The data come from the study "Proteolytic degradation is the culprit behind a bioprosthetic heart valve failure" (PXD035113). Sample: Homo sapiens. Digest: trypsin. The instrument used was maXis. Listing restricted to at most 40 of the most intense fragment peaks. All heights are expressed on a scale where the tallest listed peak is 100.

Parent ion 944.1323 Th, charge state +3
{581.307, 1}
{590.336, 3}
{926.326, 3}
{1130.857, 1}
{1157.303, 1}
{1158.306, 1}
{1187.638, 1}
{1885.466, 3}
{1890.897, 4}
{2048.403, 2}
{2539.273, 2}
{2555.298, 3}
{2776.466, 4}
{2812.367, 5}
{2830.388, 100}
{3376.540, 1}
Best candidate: unassigned
Precursor neutral mass: 2829.375 Da